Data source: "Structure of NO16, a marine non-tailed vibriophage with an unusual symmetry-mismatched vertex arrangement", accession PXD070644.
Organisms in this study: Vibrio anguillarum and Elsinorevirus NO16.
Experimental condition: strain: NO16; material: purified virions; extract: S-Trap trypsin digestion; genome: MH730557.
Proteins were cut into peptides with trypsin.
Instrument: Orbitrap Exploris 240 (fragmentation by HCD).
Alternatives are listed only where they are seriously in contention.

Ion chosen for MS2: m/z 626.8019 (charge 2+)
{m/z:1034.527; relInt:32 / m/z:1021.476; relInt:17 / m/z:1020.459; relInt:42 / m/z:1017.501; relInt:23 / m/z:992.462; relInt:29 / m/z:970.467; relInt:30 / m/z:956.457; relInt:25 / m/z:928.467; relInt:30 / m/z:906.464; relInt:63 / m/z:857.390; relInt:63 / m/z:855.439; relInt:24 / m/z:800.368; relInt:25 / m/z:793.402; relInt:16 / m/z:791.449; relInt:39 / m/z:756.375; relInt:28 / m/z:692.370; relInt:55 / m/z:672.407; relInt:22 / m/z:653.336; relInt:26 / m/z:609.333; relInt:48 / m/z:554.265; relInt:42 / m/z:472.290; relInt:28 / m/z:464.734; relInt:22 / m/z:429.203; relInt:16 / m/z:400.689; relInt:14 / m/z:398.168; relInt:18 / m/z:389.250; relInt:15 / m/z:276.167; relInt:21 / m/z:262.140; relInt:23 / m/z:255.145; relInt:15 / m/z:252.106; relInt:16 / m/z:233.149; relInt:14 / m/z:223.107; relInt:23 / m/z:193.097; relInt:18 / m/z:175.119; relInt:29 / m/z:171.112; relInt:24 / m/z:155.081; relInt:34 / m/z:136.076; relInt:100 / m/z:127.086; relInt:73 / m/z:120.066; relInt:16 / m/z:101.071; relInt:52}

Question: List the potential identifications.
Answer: GPQDVM[Oxidation]GYITR (99%)

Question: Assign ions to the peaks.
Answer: 101.071 (imm(Q)), 127.086 (a2), 136.076 (imm(Y)), 155.081 (b2), 175.119 (y1), 255.145 (a3), 276.167 (y2), 389.250 (y3), 398.168 (b4), 609.333 (y5), 692.370 (y6-CH4SO), 756.375 (y6), 855.439 (y7), 906.464 (y8-CH4SO), 970.467 (y8), 1034.527 (y9-CH4SO)